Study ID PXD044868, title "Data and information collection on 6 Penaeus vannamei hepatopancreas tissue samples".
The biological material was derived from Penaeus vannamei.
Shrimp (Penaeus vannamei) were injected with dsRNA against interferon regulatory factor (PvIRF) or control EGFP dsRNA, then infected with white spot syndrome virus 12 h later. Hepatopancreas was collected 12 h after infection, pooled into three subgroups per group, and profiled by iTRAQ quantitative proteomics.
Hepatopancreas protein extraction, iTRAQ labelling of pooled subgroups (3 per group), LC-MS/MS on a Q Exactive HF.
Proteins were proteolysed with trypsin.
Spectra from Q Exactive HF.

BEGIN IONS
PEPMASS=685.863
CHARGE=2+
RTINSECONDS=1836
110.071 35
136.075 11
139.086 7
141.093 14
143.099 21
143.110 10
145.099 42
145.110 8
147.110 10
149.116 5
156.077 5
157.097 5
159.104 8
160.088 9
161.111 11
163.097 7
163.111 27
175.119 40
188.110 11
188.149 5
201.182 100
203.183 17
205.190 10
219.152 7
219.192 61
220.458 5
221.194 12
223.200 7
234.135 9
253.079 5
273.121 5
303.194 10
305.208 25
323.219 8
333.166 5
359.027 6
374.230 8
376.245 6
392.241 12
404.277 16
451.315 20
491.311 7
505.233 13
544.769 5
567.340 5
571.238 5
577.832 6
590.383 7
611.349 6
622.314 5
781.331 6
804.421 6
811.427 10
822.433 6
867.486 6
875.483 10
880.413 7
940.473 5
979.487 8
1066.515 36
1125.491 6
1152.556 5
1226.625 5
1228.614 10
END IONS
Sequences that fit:
- (itraq8)-SVVFEGSADR (confidence 70%)
- anything else (confidence 30%)
Peak assignments: {"175.12": "y1", "273.12": "y2-NH3", "392.24": "b1", "491.31": "b2", "505.23": "y5", "590.38": "b3", "880.41": "y8", "979.49": "y9"}